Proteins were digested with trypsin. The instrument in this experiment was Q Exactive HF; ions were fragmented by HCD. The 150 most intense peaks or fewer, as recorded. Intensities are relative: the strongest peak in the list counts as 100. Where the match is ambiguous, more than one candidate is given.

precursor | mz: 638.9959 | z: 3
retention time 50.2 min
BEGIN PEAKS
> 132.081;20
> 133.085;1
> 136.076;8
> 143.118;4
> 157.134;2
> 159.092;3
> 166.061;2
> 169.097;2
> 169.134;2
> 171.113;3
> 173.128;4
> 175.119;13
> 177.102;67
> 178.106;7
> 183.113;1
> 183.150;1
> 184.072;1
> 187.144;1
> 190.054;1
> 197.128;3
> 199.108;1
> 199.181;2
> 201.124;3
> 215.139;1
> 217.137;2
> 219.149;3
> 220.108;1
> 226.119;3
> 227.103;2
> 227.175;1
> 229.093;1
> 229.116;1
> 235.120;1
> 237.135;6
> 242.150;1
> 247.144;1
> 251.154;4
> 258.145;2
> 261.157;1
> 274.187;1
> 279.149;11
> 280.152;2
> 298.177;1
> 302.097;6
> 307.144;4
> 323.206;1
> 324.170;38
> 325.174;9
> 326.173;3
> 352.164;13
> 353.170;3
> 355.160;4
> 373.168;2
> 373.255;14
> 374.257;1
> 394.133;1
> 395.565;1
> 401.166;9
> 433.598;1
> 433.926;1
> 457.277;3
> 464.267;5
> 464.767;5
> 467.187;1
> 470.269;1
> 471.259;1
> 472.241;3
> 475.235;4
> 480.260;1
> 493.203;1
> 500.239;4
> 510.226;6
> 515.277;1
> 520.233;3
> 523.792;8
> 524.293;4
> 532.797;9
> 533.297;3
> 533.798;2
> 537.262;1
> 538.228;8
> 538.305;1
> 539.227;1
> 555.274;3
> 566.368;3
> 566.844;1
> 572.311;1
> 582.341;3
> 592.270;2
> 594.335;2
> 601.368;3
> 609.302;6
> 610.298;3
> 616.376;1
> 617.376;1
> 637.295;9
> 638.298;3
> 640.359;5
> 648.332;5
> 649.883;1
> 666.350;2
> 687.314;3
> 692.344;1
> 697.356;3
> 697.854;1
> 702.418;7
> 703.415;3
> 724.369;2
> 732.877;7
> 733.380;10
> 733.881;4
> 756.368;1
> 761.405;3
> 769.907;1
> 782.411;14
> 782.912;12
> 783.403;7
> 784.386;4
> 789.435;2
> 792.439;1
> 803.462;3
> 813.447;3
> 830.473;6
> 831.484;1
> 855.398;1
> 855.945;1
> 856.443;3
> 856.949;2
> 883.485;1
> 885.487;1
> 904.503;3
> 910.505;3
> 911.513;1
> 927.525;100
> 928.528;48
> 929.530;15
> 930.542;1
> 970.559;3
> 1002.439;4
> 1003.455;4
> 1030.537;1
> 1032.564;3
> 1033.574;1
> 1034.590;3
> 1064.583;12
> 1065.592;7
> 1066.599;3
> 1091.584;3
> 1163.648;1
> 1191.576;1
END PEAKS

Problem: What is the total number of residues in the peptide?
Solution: The peptide has 16 residues.

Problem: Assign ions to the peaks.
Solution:
175.119 y1
274.187 y2
373.255 y3
601.368 y5
702.418 y6
830.473 y7
927.525 y8
464.267 y8²⁺
1064.583 y9
532.797 y9²⁺
1163.648 y10
697.356 y12²⁺
732.877 y13²⁺
782.411 y14²⁺
855.945 y15²⁺
352.164 b2
637.295 b5
470.269 y4-H2O
471.259 y4-NH3
813.447 y7-NH3
910.505 y8-NH3
523.792 y9-H2O²⁺
724.369 y13-NH3²⁺
177.102 a1
324.170 a2
609.302 a5
143.118 int. VA-CO
171.113 int. VA
187.144 int. TL-CO
197.128 int. TL-H2O
201.124 int. LD-CO
215.139 int. TL
219.149 int. FV-CO
226.119 int. PQ
229.116 int. LD
235.120 int. HP
237.135 int. VH
247.144 int. FV
302.097 int. ADD
401.166 int. VADD
467.187 int. DDVH
555.274 int. PQTLD
178.106 a1 iso1
325.174 a2 iso1
353.170 b2 iso1
374.257 y3 iso1
464.767 y8²⁺ iso1
524.293 y9-H2O²⁺ iso1
533.297 y9²⁺ iso1
533.798 y9²⁺ iso2
638.298 b5 iso1
697.854 y12²⁺ iso1
703.415 y6 iso1
733.380 y13²⁺ iso1
733.881 y13²⁺ iso2
782.912 y14²⁺ iso1
831.484 y7 iso1
911.513 y8-NH3 iso1
928.528 y8 iso1
929.530 y8 iso2
930.542 y8 iso3
1065.592 y9 iso1
1066.599 y9 iso2

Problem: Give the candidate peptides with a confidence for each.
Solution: [Carbamidomethyl]-FFVADDVHPQTLDVVR
Estimated probability: 85%
Competing matches: none in contention

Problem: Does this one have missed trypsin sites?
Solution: No site was missed.

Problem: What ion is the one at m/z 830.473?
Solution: The ion at m/z 830.473 is y7, corresponding to the last 7 residues (QTLDVVR), charge 1+.

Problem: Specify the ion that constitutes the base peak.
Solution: m/z: 927.525 | Ion: y8 | Description: the last 8 residues (PQTLDVVR), charge 1+

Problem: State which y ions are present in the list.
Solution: y1, y2, y3, y5, y6, y7, y8, y9, y10, y12, y13, y14 and y15.